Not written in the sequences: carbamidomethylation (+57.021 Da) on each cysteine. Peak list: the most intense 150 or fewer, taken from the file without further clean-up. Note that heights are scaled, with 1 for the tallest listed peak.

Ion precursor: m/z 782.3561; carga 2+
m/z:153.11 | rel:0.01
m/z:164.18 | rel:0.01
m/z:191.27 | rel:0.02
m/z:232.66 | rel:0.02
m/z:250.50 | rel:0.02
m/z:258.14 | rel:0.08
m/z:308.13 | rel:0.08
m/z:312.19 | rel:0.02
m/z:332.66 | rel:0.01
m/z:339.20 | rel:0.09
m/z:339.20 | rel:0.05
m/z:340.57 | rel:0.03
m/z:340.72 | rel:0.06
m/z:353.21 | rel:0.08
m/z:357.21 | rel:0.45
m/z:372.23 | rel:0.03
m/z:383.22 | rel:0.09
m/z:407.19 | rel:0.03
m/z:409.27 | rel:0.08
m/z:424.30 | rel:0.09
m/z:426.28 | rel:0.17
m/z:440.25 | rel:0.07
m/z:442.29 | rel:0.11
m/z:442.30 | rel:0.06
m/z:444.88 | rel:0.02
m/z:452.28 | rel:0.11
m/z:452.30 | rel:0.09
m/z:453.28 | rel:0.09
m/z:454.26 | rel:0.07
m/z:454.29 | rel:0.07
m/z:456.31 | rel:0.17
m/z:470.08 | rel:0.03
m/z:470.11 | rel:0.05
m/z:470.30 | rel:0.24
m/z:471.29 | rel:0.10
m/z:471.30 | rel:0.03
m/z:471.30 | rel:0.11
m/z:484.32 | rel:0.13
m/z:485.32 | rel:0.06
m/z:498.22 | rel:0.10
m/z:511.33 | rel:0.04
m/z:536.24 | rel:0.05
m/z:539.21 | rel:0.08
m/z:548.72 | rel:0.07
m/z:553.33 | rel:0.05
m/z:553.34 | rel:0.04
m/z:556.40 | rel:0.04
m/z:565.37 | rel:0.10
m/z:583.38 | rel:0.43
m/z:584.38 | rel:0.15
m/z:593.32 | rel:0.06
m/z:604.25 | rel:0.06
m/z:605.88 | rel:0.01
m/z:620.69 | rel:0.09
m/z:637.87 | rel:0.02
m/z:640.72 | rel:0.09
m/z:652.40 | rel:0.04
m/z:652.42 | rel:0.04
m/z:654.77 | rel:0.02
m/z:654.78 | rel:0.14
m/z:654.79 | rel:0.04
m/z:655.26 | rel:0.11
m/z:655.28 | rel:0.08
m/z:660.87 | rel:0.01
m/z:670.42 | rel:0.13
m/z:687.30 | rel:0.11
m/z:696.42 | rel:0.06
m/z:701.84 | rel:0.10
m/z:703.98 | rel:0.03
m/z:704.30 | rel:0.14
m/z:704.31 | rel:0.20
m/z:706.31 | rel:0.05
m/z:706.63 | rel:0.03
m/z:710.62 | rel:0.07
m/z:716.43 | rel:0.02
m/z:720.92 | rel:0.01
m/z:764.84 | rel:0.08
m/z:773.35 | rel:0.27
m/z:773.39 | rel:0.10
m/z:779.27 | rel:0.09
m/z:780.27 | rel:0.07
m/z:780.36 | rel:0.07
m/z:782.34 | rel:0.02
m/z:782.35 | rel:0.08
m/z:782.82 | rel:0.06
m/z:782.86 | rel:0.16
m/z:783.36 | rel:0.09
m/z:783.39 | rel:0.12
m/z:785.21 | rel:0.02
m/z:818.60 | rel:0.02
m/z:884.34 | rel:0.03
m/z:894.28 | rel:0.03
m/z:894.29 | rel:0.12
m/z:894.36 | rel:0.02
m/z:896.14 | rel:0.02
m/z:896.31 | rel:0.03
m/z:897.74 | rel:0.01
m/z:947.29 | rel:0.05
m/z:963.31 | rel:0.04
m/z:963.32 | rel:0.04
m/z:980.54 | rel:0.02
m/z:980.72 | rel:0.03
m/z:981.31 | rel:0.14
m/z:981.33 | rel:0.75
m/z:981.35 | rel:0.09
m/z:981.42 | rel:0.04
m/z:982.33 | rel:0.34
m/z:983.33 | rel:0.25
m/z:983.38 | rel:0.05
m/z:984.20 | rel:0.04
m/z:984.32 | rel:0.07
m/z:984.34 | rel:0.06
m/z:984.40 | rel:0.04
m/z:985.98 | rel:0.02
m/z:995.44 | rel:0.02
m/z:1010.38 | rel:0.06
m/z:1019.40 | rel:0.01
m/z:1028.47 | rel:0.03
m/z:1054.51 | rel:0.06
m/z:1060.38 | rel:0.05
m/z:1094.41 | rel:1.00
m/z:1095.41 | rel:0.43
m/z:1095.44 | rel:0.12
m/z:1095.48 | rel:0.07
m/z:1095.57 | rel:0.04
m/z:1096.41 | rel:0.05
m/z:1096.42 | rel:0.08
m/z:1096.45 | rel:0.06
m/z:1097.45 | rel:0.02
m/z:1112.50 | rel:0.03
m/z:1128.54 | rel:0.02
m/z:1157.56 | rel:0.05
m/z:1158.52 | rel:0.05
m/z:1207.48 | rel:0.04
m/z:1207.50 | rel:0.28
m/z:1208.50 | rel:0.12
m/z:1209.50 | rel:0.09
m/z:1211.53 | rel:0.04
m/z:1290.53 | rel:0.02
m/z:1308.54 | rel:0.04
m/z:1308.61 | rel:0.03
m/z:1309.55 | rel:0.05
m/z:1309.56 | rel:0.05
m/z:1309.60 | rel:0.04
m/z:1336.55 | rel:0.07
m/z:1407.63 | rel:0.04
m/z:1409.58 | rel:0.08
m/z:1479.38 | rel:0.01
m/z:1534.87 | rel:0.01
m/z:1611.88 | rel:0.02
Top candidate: EKVLIT(ph)T(ph)NVCAR
ID confidence: strong, 90%
Modifications: phosphorylation on T6 and phosphorylation on T7
Calculated mass: 1562.6929 Da
Precursor mass error: +3.0 ppm
Intensity explained: 43%
Bonds covered: 5 of 11
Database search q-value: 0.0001
Order not fixed by the main ion series: E1-K2, T6-V9, C10-R12
Assignments:
| m/z | ion |
|---|---|
| 981.33 | y7 |
| 1094.41 | y8 |
| 1207.50 | y9 |
| 604.25 | y9 2+ |
| 258.14 | b2 |
| 357.21 | b3 |
| 470.30 | b4 |
| 583.38 | b5 |
| 1158.52 | b9 |
| 963.32 | y7-H2O |
| 339.20 | b3-H2O |
| 452.28 | b4-H2O |
| 565.37 | b5-H2O |
| 442.30 | a4 |
| 773.35 | prec-H2O 2+ |
| 782.35 | prec 2+ |
| 471.30 | b4 iso1 |
| 584.38 | b5 iso1 |
| 982.33 | y7 iso1 |
| 983.33 | y7 iso2 |
| 1095.41 | y8 iso1 |
| 1208.50 | y9 iso1 |
| 1209.50 | y9 iso2 |

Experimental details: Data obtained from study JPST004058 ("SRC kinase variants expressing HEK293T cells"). Biological source: Homo sapiens. Conditions of this sample: strain: HEK293T; material: cell lysate; extract: TiO2 phosphopeptide enrichment. Protein cleavage by trypsin.